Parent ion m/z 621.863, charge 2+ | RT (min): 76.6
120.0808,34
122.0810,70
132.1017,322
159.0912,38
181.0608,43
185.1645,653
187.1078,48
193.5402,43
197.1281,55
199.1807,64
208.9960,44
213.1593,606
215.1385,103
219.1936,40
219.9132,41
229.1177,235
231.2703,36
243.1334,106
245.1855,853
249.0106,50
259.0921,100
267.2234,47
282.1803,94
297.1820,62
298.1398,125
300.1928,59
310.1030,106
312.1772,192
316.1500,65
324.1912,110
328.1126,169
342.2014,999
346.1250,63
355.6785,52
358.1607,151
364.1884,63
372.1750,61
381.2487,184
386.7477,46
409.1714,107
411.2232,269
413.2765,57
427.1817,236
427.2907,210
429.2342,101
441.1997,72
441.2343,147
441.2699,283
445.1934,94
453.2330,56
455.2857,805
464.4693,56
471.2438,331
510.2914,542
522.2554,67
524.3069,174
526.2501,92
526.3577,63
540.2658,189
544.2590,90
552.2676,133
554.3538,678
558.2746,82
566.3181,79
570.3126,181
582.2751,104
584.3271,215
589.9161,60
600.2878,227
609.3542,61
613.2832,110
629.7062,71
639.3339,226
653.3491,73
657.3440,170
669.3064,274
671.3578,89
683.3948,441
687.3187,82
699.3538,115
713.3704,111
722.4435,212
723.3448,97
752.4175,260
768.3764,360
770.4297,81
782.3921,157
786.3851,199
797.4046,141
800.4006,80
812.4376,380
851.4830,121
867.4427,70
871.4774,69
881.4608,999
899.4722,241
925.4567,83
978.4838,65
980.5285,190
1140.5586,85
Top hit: IVEIVEESVII
Confidence in the match: low, 50%
Other possibilities: LVEIVEESVII, low, 50%
Mass alone cannot separate the I and L versions.
Observed mass: 1241.711 Da
Ions assigned for the leading candidate: 132.1017 (y1), 185.1645 (a2), 187.1078 (internal SV), 213.1593 (b2), 215.1385 (internal EI-28), 229.1177 (internal VE), 243.1334 (internal EI), 245.1855 (y2), 259.0921 (internal EE), 282.1803 (internal SVI-18), 298.1398 (internal ESV-18), 300.1928 (internal SVI), 316.1500 (internal ESV), 324.1912 (b3-18), 328.1126 (internal EES-18), 342.2014 (b3), 346.1250 (internal EES), 358.1607 (internal VEE), 413.2765 (y4-18), 427.2907 (a4), 429.2342 (internal ESVI), 441.2699 (internal VEIV), 445.1934 (internal VEES), 455.2857 (b4), 471.2438 (internal EIVE), 526.3577 (a5), 554.3538 (b5), 671.3578 (y6-18), 683.3948 (b6), 770.4297 (y7-18), 812.4376 (b7), 871.4774 (a8), 881.4608 (b8-18), 899.4722 (b8), 980.5285 (b9-18)

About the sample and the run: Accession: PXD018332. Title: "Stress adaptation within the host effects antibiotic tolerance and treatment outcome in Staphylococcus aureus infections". The sample analysed here came from Staphylococcus aureus. The sample: extract: insoluble protein fraction, trypsin digest. Proteolysis: trypsin. Data were collected on Q Exactive.